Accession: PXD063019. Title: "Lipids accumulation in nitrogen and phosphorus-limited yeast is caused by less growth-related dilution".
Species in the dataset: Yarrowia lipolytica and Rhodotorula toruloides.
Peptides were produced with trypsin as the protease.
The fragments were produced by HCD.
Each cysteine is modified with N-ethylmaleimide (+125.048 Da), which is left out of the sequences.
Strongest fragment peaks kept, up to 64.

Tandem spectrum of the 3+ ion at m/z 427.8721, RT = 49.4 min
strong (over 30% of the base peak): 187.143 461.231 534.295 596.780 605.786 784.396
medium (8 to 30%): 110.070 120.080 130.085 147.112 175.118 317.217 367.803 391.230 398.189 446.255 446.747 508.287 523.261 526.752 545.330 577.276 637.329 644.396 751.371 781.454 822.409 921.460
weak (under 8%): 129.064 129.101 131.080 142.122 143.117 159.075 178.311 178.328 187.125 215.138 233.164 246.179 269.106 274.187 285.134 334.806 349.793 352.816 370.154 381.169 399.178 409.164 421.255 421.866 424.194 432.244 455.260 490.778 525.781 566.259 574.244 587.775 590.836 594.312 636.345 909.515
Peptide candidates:
  AGTMHFESFVR 99%
Explained intensity: 47%
From protein: Uncharacterized protein (FGENESH: predicted gene_8.348, A0A0K3CJ06)
Location: 436-446
Neutral mass: 1280.594 Da
Peak assignments: 461.231: y(7)^2; 784.396: y(6); 605.786: y(10)^2; 596.780: y(10)-H2O^2; 921.460: y(7); 637.329: y(5); 110.070: imm. H; 508.287: y(4); 577.276: y(9)^2; 120.080: imm. F; 526.752: y(8)^2; 175.118: y(1); 269.106: MH internal; 159.075: GT internal; 131.080: GT-CO internal; 129.064: b(2); 274.187: y(2); 370.154: TMH internal; 285.134: HF internal; 421.255: y(3); 421.866: parent-H2O^3
Looks chimeric with: TISAQHVLDAVK (3+, m/z 427.91): 147.112: y(1); 215.138: b(2); 246.179: y(2); 317.217: y(3); 432.244: y(4); 545.330: y(5); 644.396: y(6); 781.454: y(7); 909.515: y(8)